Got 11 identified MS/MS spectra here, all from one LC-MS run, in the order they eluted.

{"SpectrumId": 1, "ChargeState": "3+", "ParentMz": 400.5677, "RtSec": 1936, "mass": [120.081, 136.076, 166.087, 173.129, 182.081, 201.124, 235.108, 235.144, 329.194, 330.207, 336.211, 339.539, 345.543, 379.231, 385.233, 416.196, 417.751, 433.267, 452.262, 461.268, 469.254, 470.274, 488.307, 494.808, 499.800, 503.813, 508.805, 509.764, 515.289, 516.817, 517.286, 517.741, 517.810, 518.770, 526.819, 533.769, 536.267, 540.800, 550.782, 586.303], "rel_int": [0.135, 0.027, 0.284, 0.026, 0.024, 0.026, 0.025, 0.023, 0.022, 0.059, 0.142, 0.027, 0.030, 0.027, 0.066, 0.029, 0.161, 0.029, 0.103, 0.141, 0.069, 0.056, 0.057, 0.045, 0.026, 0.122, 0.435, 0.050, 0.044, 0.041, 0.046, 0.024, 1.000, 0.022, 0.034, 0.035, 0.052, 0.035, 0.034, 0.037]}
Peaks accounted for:
166.087  y1 +F
470.274  b4
417.751  b7^2 +KVH
461.268  b8^2 +S
517.810  b9^2 +L
452.262  b4-H2O
508.805  b9-H2O^2
173.129  int SL-CO
201.124  int SL
120.081  imm. F
Matches:
1. ARLEKVHSLF (confidence 90%)

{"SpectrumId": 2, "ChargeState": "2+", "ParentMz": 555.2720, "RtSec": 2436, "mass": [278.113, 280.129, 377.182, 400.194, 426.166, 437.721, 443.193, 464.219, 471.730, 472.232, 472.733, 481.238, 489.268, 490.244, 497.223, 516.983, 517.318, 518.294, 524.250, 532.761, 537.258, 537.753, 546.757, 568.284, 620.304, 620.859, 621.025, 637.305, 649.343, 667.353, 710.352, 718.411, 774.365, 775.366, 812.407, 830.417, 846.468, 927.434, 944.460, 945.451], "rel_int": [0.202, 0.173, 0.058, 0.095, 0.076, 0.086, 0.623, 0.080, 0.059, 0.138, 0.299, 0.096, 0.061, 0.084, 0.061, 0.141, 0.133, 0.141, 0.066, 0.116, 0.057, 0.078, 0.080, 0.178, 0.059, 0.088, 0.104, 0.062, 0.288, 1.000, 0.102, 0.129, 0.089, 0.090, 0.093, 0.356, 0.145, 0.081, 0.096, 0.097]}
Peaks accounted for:
280.129  y2 +NF
443.193  y3 +Y
710.352  y6 +PAV
400.194  b3 +ERN
568.284  b5 +PA
667.353  b6 +V
830.417  b7 +Y
944.460  b8 +N
472.733  b8^2
426.166  y3-NH3
524.250  y4-H2O
649.343  b6-H2O
812.407  b7-H2O
927.434  b8-NH3
464.219  b8-NH3^2
546.757  parent-NH3^2
278.113  int YN
377.182  int VYN
Matches:
1. ERNPAVYNF (confidence 99%)

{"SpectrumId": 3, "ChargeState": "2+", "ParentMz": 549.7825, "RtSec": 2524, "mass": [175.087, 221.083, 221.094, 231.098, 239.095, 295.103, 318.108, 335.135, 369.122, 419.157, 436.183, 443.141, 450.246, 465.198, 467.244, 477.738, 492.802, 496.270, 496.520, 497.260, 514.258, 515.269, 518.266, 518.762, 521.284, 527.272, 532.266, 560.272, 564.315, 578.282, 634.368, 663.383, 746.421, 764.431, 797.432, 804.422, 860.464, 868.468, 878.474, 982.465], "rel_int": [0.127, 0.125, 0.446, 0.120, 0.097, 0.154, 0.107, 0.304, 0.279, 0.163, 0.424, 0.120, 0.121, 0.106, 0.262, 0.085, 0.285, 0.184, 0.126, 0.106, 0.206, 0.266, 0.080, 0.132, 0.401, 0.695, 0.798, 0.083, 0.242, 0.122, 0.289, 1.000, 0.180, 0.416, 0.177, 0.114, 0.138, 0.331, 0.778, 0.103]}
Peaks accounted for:
450.246  y3 +QRF
521.284  y4 +A
634.368  y5 +I
797.432  y6 +Y
868.468  y7 +A
231.098  b2 +TE
465.198  b4 +AY
578.282  b5 +I
467.244  b8^2 +AQR
560.272  b5-H2O
Matches:
1. TEAYIAQRF (confidence 99%)

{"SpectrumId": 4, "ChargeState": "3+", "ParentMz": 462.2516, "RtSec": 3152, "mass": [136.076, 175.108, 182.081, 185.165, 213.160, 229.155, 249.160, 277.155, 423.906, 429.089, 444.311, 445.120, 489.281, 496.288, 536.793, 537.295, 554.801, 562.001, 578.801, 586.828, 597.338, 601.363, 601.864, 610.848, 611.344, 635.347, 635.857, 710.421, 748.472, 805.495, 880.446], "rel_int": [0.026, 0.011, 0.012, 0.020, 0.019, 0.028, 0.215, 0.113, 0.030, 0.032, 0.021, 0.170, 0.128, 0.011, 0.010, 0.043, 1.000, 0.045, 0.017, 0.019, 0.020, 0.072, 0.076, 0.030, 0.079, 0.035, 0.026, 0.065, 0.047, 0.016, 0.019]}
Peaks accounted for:
229.155  y2 +PL
489.281  y9^2
554.801  y10^2 +M
611.344  y11^2 +L
277.155  b2 +YL
578.801  b10^2
249.160  a2
136.076  imm. Y
Matches:
1. YLMGERLGVHPL (confidence 90%)

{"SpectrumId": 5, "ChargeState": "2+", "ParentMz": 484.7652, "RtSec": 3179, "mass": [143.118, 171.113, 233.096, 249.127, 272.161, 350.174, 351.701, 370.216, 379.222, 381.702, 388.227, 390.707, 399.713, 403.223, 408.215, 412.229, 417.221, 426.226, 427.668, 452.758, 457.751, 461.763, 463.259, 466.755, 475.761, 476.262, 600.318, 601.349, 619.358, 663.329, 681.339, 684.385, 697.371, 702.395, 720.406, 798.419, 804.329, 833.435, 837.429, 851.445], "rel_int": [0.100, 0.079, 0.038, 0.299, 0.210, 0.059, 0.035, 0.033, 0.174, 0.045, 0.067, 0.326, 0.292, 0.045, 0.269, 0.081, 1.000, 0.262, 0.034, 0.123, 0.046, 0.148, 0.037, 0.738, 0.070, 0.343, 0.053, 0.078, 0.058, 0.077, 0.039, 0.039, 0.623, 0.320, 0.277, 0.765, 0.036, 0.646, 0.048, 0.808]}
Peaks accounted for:
249.127  y2 +MV
350.174  y3 +T
463.259  y4 +L
600.318  y5 +H
697.371  y6 +P
798.419  y7 +T
399.713  y7^2
171.113  b2 +GL
272.161  b3 +T
619.358  b6 +PHL
720.406  b7 +T
851.445  b8 +M
426.226  b8^2
390.707  y7-H2O^2
601.349  b6-H2O
702.395  b7-H2O
351.701  b7-H2O^2
833.435  b8-H2O
417.221  b8-H2O^2
143.118  a2
475.761  parent-H2O^2
233.096  int TM
Matches:
1. GLTPHLTMV (confidence 99%)

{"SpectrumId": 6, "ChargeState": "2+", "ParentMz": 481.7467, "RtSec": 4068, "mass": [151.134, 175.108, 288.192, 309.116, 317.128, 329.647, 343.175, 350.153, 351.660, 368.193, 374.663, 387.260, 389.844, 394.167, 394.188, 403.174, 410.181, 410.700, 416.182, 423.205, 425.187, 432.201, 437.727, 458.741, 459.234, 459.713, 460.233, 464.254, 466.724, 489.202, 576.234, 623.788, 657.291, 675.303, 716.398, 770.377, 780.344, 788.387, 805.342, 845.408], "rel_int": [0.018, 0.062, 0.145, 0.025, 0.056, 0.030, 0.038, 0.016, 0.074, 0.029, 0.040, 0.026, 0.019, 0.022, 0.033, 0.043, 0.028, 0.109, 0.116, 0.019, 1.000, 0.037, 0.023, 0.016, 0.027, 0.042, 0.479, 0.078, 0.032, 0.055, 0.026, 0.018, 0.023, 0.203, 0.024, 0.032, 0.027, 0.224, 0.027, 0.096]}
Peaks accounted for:
175.108  y2 +GV
288.192  y3 +L
387.260  y4 +V
489.202  b4
576.234  b5 +S
675.303  b6 +V
788.387  b7 +L
845.408  b8 +G
657.291  b6-H2O
770.377  b7-H2O
Matches:
1. IMDESVLGV (confidence 99%)

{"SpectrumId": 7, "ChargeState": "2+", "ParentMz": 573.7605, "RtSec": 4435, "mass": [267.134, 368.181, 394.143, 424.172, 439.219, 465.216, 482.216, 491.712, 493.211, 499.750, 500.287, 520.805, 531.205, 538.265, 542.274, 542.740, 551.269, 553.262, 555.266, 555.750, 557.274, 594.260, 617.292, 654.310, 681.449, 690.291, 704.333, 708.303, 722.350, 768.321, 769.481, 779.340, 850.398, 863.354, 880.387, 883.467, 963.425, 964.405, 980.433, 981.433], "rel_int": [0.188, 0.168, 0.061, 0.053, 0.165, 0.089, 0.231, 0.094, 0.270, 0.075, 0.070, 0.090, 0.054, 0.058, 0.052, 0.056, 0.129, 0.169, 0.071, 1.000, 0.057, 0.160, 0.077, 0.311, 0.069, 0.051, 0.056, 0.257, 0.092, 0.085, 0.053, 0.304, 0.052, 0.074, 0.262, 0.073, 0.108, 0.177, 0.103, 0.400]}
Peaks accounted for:
267.134  y2 +TF
368.181  y3 +T
439.219  y4 +A
553.262  y5 +N
654.310  y6 +T
394.143  b3 +MFD
493.211  b4 +V
594.260  b5 +T
708.303  b6 +N
779.340  b7 +A
880.387  b8 +T
981.433  b9 +T
850.398  y8-H2O
690.291  b6-H2O
863.354  b8-NH3
963.425  b9-H2O
964.405  b9-NH3
465.216  a4
Matches:
1. MFDVTNATTF (confidence 99%)

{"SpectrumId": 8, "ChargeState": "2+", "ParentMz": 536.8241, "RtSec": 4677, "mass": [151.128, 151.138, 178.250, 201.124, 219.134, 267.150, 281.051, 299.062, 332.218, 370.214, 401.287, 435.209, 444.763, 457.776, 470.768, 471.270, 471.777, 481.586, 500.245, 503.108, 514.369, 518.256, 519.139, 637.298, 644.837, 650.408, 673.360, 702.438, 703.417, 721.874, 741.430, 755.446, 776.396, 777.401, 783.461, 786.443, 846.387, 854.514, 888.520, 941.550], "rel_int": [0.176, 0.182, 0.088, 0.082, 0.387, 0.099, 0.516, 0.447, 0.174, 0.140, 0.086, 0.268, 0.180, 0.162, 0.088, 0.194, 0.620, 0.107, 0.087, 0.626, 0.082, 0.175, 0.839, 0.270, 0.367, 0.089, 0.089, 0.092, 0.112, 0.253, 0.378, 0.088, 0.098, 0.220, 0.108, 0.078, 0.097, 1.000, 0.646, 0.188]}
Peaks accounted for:
219.134  y2 +SL
332.218  y3 +I
702.438  y6 +KEL
888.520  y7 +W
444.763  y7^2
741.430  b6
854.514  b7 +I
941.550  b8 +S
201.124  y2-H2O
Matches:
1. AIWKELISL (confidence 99%)

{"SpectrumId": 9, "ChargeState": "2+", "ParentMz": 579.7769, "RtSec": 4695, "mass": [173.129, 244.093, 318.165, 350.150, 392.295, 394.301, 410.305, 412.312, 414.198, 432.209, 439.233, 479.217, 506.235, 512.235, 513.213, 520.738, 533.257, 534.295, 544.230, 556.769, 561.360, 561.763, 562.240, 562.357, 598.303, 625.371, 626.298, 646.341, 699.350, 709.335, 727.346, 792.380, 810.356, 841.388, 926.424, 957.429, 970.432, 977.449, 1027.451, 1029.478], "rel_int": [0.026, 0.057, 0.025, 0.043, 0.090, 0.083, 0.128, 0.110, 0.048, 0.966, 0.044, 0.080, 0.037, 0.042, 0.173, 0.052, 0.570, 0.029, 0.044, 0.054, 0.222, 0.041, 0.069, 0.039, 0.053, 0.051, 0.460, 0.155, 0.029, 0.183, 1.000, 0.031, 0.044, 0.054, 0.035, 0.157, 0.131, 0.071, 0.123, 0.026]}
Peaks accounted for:
318.165  y3 +EGI
432.209  y4 +N
533.257  y5 +T
646.341  y6 +L
350.150  b2 +YW
513.213  b3 +Y
626.298  b4 +L
727.346  b5 +T
841.388  b6 +N
970.432  b7 +E
1027.451  b8 +G
414.198  y4-H2O
792.380  y7-NH3
709.335  b5-H2O
598.303  a4
699.350  a5
244.093  int NE
Matches:
1. YWYLTNEGI (confidence 99%)

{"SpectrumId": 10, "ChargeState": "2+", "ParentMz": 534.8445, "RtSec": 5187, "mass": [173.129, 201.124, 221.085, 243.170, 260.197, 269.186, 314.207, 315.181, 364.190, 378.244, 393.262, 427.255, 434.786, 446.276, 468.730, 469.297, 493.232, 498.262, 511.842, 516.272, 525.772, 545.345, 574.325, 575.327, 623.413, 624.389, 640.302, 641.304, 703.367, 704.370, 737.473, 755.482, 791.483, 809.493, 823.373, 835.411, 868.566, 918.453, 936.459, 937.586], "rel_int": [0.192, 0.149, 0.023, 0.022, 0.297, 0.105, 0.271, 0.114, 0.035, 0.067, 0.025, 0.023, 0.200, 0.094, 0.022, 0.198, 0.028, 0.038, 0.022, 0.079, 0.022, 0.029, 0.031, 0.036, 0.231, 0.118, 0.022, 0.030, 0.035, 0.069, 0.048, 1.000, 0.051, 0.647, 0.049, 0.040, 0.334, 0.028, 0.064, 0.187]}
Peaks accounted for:
260.197  y2 +KI
446.276  y3 +W
545.345  y4 +V
755.482  y6 +PL
378.244  y6^2
868.566  y7 +L
434.786  y7^2
201.124  b2 +SL
314.207  b3 +L
623.413  b6 +PLV
809.493  b7 +W
937.586  b8 +K
469.297  b8^2
243.170  y2-NH3
791.483  b7-H2O
173.129  a2
315.181  int WK
624.389  int PLVWK
Matches:
1. SLLPLVWKI (confidence 99%)
Another precursor seems to contribute: ILAEFEMTL (2+, m/z 533.78): y3 364.190, b4 427.255, y4 493.232, b5 574.325, y5 640.302, b6 703.367

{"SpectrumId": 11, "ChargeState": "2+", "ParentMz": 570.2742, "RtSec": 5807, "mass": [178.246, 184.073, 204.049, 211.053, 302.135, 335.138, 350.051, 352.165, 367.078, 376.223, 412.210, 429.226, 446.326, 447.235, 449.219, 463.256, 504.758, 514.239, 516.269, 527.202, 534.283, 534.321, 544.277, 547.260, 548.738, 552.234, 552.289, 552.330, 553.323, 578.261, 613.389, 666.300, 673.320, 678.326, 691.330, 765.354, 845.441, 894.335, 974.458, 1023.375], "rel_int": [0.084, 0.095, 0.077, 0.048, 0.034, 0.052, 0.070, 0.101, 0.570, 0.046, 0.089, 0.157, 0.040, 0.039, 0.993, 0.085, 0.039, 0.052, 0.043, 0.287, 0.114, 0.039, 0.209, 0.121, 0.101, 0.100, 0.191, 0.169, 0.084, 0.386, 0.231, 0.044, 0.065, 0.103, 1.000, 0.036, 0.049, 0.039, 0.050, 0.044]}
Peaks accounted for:
352.165  y2 +WF
449.219  y3 +P
578.261  y4 +E
302.135  b3 +AET
691.330  b6 +FLE
974.458  b8 +PW
544.277  b5-H2O
673.320  b6-H2O
Matches:
1. AETFLEPWF (confidence 99%)

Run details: Material from Homo sapiens was analysed. Immunopeptidome study searching for HLA class I ligands derived from upstream open reading frames (uORFs) in malignant and benign tissues to find tumor-associated antigens. This deposit holds only benign CD34-enriched hematopoietic progenitor cells from five donors, each measured in 3 to 5 technical replicate injections. The peptides were measured without protease digestion. The fragmentation method was CID.